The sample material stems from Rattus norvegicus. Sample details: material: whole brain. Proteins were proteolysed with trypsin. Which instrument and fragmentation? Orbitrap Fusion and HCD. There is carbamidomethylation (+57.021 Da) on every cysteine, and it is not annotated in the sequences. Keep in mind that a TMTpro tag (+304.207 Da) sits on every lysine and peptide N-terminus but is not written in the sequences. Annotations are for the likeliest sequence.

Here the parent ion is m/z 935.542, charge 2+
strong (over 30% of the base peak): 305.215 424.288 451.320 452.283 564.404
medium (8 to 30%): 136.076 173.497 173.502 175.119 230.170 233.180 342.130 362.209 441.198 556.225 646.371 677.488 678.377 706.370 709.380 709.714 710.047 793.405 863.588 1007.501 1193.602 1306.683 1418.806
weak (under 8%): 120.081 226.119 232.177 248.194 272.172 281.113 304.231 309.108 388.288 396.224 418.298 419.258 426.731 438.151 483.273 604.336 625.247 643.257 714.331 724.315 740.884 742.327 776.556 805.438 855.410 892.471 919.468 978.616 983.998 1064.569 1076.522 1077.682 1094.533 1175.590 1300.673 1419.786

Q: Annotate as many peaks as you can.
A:
  120.081 immonium F
  305.215 tag ion
  342.130 int(PED)
  424.288 a1
  441.198 int(PEDV)
  451.320 y1
  452.283 b1
  556.225 int(PEDVD)
  564.404 y2
  643.257 int(PEDVDS)
  677.488 y3
  678.377 b3
  776.556 y4
  793.405 b4
  863.588 y5
  892.471 b5
  978.616 y6
  1007.501 b6
  1076.522 b7-H2O
  1077.682 y7
  1094.533 b7
  1175.590 b8-H2O
  1193.602 b8
  1306.683 b9
  1418.806 y10

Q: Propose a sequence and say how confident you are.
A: FPEDVDSVIIK [99%]

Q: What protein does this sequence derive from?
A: SID1 transmembrane family member 1 (Sidt1, Q6Q3F5), residues 193 to 203.

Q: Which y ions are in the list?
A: y1, y2, y3, y4, y5, y6, y7 and y10.

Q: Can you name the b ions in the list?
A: b1, b3, b4, b5, b6, b7, b8 and b9.

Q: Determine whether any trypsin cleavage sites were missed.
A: None.